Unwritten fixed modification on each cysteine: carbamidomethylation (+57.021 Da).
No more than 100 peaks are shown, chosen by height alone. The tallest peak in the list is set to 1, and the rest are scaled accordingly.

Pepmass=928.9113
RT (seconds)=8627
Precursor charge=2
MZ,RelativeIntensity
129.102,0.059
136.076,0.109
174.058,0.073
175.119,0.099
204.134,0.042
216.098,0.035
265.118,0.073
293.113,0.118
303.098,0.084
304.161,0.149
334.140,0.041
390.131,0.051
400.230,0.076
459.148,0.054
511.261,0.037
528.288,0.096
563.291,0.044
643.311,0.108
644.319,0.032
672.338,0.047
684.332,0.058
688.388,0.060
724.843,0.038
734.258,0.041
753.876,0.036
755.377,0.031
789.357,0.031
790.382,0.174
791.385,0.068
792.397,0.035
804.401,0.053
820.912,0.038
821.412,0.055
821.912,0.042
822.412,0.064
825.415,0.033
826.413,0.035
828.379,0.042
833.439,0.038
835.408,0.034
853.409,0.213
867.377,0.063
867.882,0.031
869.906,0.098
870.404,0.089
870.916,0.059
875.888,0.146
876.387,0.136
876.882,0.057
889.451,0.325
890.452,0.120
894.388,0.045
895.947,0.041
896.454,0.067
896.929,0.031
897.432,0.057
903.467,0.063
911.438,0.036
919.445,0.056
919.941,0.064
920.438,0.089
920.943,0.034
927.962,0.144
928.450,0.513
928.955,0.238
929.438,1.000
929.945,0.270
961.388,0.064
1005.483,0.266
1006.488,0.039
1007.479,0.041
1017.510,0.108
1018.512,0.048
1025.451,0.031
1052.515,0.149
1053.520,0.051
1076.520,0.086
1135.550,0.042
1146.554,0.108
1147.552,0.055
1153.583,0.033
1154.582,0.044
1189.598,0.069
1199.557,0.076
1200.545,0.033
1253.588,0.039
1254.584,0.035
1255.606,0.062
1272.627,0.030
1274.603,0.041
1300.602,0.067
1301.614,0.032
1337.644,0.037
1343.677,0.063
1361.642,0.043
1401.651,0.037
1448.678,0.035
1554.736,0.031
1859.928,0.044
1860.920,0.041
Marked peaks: 136.076 [imm(Y)] | 175.119 [y1] | 265.118 [a2] | 293.113 [b2] | 889.451 [y8] | 890.452 [y8 iso1] | 1052.515 [y9] | 1053.520 [y9 iso1] | 1135.550 [y10-CH4SO] | 1199.557 [y10] | 1300.602 [y11] | 1301.614 [y11 iso1] | 1337.644 [y12-CH4SO] | 1401.651 [y12]
Top hit: YEYTTM[Oxidation]YPEFAAQAR, almost certain
Modified residues: oxidation on M6
Molecular formula: C84H117N19O27S
Calculated mass: 1855.8087 Da
Precursor error: -0.4 ppm
Matched intensity: 16%
Bonds covered: 7 of 14
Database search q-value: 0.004
Precursor neutral mass: 1855.808 Da
Termini: one end was not made by the enzyme
Residues the ladder does not order: Y1-E2, P8-A14

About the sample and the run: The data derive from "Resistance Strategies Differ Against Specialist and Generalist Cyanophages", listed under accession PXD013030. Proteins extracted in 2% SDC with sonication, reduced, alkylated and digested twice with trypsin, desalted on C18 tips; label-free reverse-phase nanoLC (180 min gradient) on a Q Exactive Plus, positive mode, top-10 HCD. Experimental condition: organism: Synechococcus; treatment: cyanophage infection. Proteolysis was carried out with trypsin. Dissociation method: HCD.